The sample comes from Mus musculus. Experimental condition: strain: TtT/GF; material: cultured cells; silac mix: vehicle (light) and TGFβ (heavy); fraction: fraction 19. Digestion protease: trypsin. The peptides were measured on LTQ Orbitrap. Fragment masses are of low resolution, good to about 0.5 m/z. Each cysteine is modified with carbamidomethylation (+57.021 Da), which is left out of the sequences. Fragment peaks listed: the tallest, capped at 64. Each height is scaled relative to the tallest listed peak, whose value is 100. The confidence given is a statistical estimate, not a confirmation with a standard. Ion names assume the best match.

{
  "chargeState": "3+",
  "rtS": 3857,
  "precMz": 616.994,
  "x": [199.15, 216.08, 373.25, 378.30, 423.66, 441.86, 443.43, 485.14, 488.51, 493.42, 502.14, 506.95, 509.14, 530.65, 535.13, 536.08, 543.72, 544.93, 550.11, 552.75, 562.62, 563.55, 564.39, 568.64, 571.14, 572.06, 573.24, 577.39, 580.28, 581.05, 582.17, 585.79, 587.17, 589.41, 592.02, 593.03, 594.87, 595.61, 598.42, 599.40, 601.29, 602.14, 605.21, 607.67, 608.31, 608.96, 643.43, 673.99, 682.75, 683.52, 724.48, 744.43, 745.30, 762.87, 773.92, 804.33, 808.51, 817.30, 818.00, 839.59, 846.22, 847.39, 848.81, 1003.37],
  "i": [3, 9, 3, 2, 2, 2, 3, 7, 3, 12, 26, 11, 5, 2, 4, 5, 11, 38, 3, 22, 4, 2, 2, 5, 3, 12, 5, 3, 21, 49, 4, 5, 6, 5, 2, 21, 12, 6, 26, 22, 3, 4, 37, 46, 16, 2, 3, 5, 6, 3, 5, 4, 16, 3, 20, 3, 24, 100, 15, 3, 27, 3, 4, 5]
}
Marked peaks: y15^2 817.30 | y7 846.22 | b10^2 502.14 | y5 598.42 | y15-H2O^2 808.51 | b11^2 552.75 | y5-H2O 580.28 | y14^2 773.92 | y6 745.30 | b10-H2O^2 493.42 | y11^2 594.87 | b11-H2O^2 543.72 | b2 216.08 | y4 485.14 | b13^2 682.75 | b10 1003.37 | y13^2 724.48 | b16^2 848.81 | y7+i 847.39 | b14^2 762.87 | b5 564.39 | y9^2 530.65
Interpretation: SQSVR(+6)PGADVTFICTAK(+6), near certain
PTMs: a heavy SILAC label on R5 and a heavy SILAC label on K17
Backbone bonds with an ion: 12 of 16
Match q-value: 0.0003
Order not shown by the fragments: S1-Q2, G7-A8, D9-V10, T15-A16